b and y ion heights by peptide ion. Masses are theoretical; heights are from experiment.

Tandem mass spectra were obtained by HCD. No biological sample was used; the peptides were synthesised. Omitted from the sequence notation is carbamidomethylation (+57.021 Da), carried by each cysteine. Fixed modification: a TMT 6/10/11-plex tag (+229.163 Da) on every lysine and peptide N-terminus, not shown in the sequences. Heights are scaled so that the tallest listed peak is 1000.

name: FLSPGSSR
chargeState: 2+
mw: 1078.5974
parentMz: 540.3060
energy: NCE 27
mz_values: [175.119, 262.151, 377.239, 490.323, 503.257, 577.355, 590.289, 703.373, 731.429, 818.461, 905.493]
intensity_values: [770, 100, 680, 590, 380, 1000, 420, 680, 230, 270, 270]
ann: ["y(1)", "y(2)", "b(1)", "b(2)", "y(5)", "b(3)", "y(6)", "y(7)", "b(5)", "b(6)", "b(7)"]

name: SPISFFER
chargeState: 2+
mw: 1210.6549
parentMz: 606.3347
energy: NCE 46
mz_values: [175.119, 304.162, 317.202, 414.255, 451.230, 527.339, 598.298, 614.371, 685.330, 761.440, 798.414, 895.467]
intensity_values: [1000, 90, 660, 60, 90, 350, 70, 580, 140, 120, 60, 160]
ann: ["y(1)", "y(2)", "b(1)", "b(2)", "y(3)", "b(3)", "y(4)", "b(4)", "y(5)", "b(5)", "y(6)", "y(7)"]

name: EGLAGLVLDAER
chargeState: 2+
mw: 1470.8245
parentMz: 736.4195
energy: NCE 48
mz_values: [175.119, 304.162, 359.213, 375.199, 416.234, 490.226, 529.318, 600.355, 603.310, 657.377, 702.378, 770.461, 815.462, 869.529, 872.484, 943.521, 1056.605, 1097.640, 1113.626]
intensity_values: [1000, 80, 340, 1000, 460, 90, 350, 300, 40, 830, 30, 380, 10, 90, 40, 40, 10, 20, 60]
ann: ["y(1)", "y(2)", "b(1)", "y(3)", "b(2)", "y(4)", "b(3)", "b(4)", "y(5)", "b(5)", "y(6)", "b(6)", "y(7)", "b(7)", "y(8)", "y(9)", "y(10)", "b(9)", "y(11)"]

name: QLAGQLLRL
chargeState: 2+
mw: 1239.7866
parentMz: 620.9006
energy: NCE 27
mz_values: [288.203, 358.229, 471.313, 542.350, 555.353, 599.371, 699.451, 727.430, 770.488, 840.514, 883.572, 953.598]
intensity_values: [90, 660, 370, 240, 1000, 250, 340, 290, 330, 470, 500, 150]
ann: ["y(2)", "b(1)", "b(2)", "b(3)", "b(8) 2+", "b(4)", "y(6)", "b(5)", "y(7)", "b(6)", "y(8)", "b(7)"]

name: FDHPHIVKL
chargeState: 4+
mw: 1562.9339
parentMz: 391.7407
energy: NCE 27
mz_values: [132.102, 288.484, 315.166, 326.178, 363.692, 377.239, 419.789, 432.222, 468.316, 478.287, 488.764, 489.360, 492.266, 538.298, 588.428, 629.324, 701.512, 726.377, 863.436]
intensity_values: [80, 40, 50, 20, 20, 10, 10, 1000, 50, 320, 370, 700, 190, 40, 100, 210, 30, 10, 10]
ann: ["y(1)", "b(5) 3+", "b(3) 2+", "b(6) 3+", "b(4) 2+", "b(1)", "y(5) 2+", "b(5) 2+", "y(6) 2+", "b(8) 3+", "b(6) 2+", "y(2)", "b(2)", "b(7) 2+", "y(3)", "b(3)", "y(4)", "b(4)", "b(5)"]

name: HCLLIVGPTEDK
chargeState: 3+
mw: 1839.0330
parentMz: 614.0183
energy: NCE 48
mz_values: [184.118, 264.134, 320.676, 367.229, 376.276, 377.218, 409.727, 491.303, 527.260, 620.345, 640.344, 721.393, 753.428, 818.446, 866.512, 875.467, 974.536]
intensity_values: [30, 490, 280, 820, 730, 40, 20, 330, 1000, 240, 740, 210, 430, 60, 70, 70, 20]
ann: ["b(1) 2+", "b(2) 2+", "b(3) 2+", "b(1)", "y(1)", "b(4) 2+", "y(5) 2+", "y(2)", "b(2)", "y(3)", "b(3)", "y(4)", "b(4)", "y(5)", "b(5)", "y(6)", "y(7)"]

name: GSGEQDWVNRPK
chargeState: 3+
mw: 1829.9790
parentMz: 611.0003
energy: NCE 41
mz_values: [237.168, 287.192, 315.218, 372.240, 374.224, 376.276, 421.774, 431.245, 473.328, 514.814, 560.288, 572.327, 629.430, 636.357, 679.836, 688.346, 700.878, 728.363, 729.389, 743.473, 772.905, 803.373, 842.541, 989.453, 1028.620, 1088.521, 1143.647, 1202.564, 1271.706]
intensity_values: [50, 90, 40, 40, 90, 180, 40, 110, 840, 880, 300, 40, 20, 70, 70, 120, 20, 10, 40, 70, 50, 1000, 50, 110, 60, 30, 30, 30, 20]
ann: ["y(2) 2+", "b(1)", "y(3) 2+", "y(4) 2+", "b(2)", "y(1)", "y(5) 2+", "b(3)", "y(2)", "y(6) 2+", "b(4)", "y(7) 2+", "y(3)", "y(8) 2+", "b(10) 2+", "b(5)", "y(9) 2+", "b(11) 2+", "y(10) 2+", "y(4)", "y(11) 2+", "b(6)", "y(5)", "b(7)", "y(6)", "b(8)", "y(7)", "b(9)", "y(8)"]

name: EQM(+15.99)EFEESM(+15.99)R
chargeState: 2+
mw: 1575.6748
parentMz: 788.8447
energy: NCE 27
mz_values: [175.119, 322.154, 359.213, 409.186, 487.271, 538.229, 634.307, 763.349, 814.340, 910.418, 1039.460, 1090.418, 1168.503, 1402.570]
intensity_values: [760, 90, 1000, 990, 370, 750, 130, 600, 400, 190, 570, 120, 590, 140]
ann: ["y(1)", "y(2)", "b(1)", "y(3)", "b(2)", "y(4)", "b(3)", "b(4)", "y(6)", "b(5)", "b(6)", "y(8)", "b(7)", "b(9)"]

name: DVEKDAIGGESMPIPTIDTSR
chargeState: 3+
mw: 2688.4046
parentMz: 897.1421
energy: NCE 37
mz_values: [175.119, 182.103, 262.151, 345.197, 363.199, 395.209, 444.266, 465.787, 478.226, 523.300, 558.819, 573.308, 591.310, 615.361, 643.871, 672.382, 692.357, 736.904, 780.419, 789.410, 845.940, 894.466, 902.494, 951.008, 999.547, 1045.593, 1116.630, 1130.587, 1173.115, 1217.620, 1229.714, 1286.736, 1343.757, 1346.662, 1403.683, 1460.705, 1472.800, 1559.832, 1644.826, 1690.872]
intensity_values: [280, 10, 60, 400, 690, 40, 120, 60, 90, 1000, 360, 200, 70, 190, 130, 150, 90, 420, 460, 540, 140, 30, 60, 20, 430, 170, 70, 80, 20, 110, 30, 20, 20, 30, 60, 150, 30, 20, 80, 10]
ann: ["y(1)", "y(3) 2+", "y(2)", "b(1)", "y(3)", "y(7) 2+", "b(2)", "b(4) 2+", "y(4)", "b(5) 2+", "b(6) 2+", "b(3)", "y(5)", "b(7) 2+", "b(8) 2+", "b(9) 2+", "y(6)", "b(10) 2+", "b(11) 2+", "y(7)", "b(12) 2+", "b(13) 2+", "y(8)", "b(14) 2+", "y(9)", "b(5)", "b(6)", "y(10)", "y(20) 2+", "y(11)", "b(7)", "b(8)", "b(9)", "y(12)", "y(13)", "y(14)", "b(10)", "b(11)", "y(16)", "b(12)"]

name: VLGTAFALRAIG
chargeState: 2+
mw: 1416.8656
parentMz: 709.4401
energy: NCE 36
mz_values: [189.123, 260.160, 329.239, 416.262, 442.323, 499.344, 529.346, 579.863, 600.392, 615.382, 671.429, 671.924, 747.451, 818.497, 889.534, 919.536, 976.557, 1002.619, 1089.641]
intensity_values: [70, 20, 1000, 80, 420, 140, 60, 670, 230, 290, 460, 220, 90, 450, 460, 100, 510, 110, 800]
ann: ["y(2)", "y(3)", "b(1)", "y(4)", "b(2)", "b(3)", "y(5)", "b(9) 2+", "b(4)", "b(10) 2+", "b(5)", "b(11) 2+", "y(7)", "b(6)", "b(7)", "y(9)", "y(10)", "b(8)", "y(11)"]

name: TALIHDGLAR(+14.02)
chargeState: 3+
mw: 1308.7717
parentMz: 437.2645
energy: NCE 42
mz_values: [189.135, 260.172, 331.218, 341.685, 373.256, 383.245, 402.255, 430.277, 440.758, 515.339, 545.304, 628.423, 682.363]
intensity_values: [290, 40, 230, 90, 20, 20, 1000, 410, 20, 700, 340, 120, 60]
ann: ["y(1)", "y(2)", "b(1)", "y(6) 2+", "y(3)", "b(5) 2+", "b(2)", "y(4)", "b(6) 2+", "b(3)", "y(5)", "b(4)", "y(6)"]

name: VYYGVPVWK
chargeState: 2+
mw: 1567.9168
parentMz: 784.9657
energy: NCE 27
mz_values: [329.239, 376.276, 379.742, 492.302, 562.355, 620.850, 655.365, 661.423, 712.387, 758.476, 811.455, 857.545, 914.566, 1007.576, 1077.629, 1240.693]
intensity_values: [490, 220, 10, 250, 150, 10, 200, 20, 160, 1000, 790, 40, 160, 70, 120, 180]
ann: ["b(1)", "y(1)", "y(4) 2+", "b(2)", "y(2)", "y(8) 2+", "b(3)", "y(3)", "b(4)", "y(4)", "b(5)", "y(5)", "y(6)", "b(7)", "y(7)", "y(8)"]

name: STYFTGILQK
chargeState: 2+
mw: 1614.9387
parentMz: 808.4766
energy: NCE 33
mz_values: [317.202, 376.276, 418.250, 504.334, 581.313, 617.418, 728.382, 730.502, 787.524, 829.429, 886.451, 888.572, 999.535, 1035.640, 1112.619, 1198.703, 1240.677, 1299.751]
intensity_values: [530, 1000, 570, 770, 710, 920, 630, 130, 680, 470, 480, 580, 620, 450, 380, 220, 200, 160]
ann: ["b(1)", "y(1)", "b(2)", "y(2)", "b(3)", "y(3)", "b(4)", "y(4)", "y(5)", "b(5)", "b(6)", "y(6)", "b(7)", "y(7)", "b(8)", "y(8)", "b(9)", "y(9)"]